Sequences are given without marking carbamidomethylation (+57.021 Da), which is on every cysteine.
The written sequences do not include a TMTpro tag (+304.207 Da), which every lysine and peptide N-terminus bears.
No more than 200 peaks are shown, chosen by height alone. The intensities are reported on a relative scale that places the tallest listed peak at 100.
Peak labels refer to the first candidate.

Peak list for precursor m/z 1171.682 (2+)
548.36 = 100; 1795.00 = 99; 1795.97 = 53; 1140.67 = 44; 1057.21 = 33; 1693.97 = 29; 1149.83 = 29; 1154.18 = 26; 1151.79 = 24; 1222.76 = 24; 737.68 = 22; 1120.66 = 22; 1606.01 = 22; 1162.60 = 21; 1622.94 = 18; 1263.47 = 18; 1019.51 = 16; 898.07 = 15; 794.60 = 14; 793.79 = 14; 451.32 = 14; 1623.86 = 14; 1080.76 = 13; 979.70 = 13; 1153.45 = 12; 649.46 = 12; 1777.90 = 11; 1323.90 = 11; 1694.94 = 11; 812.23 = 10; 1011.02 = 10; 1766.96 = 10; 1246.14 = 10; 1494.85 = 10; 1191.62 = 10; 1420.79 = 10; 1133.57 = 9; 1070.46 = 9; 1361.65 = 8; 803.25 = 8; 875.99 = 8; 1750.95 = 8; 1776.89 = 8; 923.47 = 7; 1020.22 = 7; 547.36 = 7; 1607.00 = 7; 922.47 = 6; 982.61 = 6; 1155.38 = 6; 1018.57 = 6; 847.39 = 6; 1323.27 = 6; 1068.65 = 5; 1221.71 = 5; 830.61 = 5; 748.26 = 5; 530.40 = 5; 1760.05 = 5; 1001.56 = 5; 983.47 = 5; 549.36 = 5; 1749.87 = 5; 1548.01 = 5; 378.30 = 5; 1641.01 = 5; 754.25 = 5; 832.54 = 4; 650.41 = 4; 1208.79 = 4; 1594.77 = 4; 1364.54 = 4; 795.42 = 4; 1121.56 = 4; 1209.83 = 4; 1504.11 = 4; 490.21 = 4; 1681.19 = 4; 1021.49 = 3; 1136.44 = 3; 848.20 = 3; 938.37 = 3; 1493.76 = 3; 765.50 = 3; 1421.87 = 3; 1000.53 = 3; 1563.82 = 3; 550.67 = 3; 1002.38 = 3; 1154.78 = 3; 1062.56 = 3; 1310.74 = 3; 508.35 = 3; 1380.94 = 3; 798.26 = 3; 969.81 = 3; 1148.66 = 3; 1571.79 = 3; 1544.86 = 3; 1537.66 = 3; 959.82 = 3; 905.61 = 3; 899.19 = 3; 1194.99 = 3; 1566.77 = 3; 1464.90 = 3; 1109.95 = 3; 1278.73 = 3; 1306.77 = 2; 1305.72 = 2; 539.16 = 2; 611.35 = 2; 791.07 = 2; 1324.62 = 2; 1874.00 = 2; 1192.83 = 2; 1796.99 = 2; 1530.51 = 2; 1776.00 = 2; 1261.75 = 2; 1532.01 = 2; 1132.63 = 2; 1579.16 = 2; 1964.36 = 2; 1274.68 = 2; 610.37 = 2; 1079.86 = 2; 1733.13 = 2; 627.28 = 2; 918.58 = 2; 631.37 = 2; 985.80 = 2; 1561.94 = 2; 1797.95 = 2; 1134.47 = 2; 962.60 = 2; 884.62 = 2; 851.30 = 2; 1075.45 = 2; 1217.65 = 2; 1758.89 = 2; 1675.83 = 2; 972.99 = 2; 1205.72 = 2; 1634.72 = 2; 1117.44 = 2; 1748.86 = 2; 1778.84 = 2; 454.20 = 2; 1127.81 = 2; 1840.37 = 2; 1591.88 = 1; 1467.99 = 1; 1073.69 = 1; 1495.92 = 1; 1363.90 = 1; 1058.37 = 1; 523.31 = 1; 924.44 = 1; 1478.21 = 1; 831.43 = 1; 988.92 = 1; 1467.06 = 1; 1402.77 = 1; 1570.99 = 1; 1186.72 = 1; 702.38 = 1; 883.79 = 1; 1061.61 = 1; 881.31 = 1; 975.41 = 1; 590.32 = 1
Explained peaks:
  451.32 y1 +K
  548.36 y2 +P
  649.46 y3 +T
  1019.51 y7
  1120.66 y8 +T
  1191.62 y9 +A
  1420.79 y12 +GTA
  1606.01 y14 +GQ
  737.68 b1 +K
  794.60 b2 +G
  979.70 b4 +QG
  1080.76 b5 +T
  1151.79 b6 +A
  1222.76 b7 +A
  1323.90 b8 +T
  1380.94 b9 +G
  1494.85 b10 +N
  1622.94 b11 +Q
  812.23 b11²⁺
  1693.97 b12 +A
  1795.00 b13 +T
  898.07 b13²⁺
  530.40 y2-H2O
  830.61 y5-H2O
  1001.56 y7-H2O
  905.61 b3-NH3
  1133.57 b6-H2O
  1305.72 b8-H2O
  1306.77 b8-NH3
  1777.90 b13-NH3
  1874.00 b14-H2O
  1162.60 p-H2O²⁺
  549.36 y2+i
  650.41 y3+i
  795.42 b2+i
  831.43 y5-H2O+i
  1002.38 y7-H2O+i
  1121.56 y8+i
  1134.47 b6-H2O+i
  1421.87 y12+i
  1495.92 b10+i
  1607.00 y14+i
  1623.86 b11+i
  1694.94 b12+i
  1778.84 b13-NH3+i
  1795.97 b13+i
Rank 1: KGQGTAATGNQATPK, 0.99
Modifications: only the fixed ones | Chemical formula: C82[13C]21H175N23[15N]6O31 | Calculated monoisotopic mass: 2341.3535 Da | Share of listed intensity explained: 55% | Backbone bonds with an ion: 14 of 14 | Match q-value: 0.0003 | From protein: FK506-binding protein 15 (FKBP15, Q5T1M5) | Residues: 49-63

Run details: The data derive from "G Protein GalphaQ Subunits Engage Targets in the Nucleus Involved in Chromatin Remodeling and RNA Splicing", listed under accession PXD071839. The sample is from Homo sapiens. Conditions of this sample: strain: HEK293A; material: cells; extract: streptavidin pulldown of biotinylated proteins; multiplexed conditions: Galphaq(Q209L)-TurboID, Galphaq(wild type)-TurboID, TurboID-CaaX control. The digestion used trypsin. Instrument used: Orbitrap Fusion. Fragmentation used: CID. Fragment m/z values are accurate only to about 0.5.